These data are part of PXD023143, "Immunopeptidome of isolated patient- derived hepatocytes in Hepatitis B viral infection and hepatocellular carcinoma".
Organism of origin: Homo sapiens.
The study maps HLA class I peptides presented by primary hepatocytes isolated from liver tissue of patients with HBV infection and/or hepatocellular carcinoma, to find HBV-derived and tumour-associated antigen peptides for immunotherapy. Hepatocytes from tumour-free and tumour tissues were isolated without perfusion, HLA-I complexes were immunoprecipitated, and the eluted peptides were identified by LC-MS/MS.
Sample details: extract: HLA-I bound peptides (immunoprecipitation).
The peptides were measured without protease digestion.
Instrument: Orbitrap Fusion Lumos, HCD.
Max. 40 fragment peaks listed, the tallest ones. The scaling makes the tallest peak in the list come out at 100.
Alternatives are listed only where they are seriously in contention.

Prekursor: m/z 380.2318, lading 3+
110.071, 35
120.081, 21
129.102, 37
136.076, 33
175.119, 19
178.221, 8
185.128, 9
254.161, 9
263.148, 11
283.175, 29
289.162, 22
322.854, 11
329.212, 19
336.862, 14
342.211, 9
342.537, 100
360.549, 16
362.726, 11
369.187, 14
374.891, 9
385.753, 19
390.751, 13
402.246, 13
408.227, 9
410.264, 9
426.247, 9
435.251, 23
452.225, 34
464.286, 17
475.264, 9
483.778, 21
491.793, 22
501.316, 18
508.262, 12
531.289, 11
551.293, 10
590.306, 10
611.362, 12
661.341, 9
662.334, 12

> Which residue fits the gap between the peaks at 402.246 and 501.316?
The gap equals 99.070 and corresponds to valine (V), which has a residue mass of 99.068.

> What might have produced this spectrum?
RPDRLVNRL, probability 99%

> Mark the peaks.
b2 at 254.161; b4 2+ at 263.148; b3 at 369.187; y6 2+ at 385.753; y3 at 402.246; b7 2+ at 426.247; y8 2+ at 491.793; y4 at 501.316; b4-NH3 at 508.262

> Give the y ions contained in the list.
y3, y4, y6 and y8.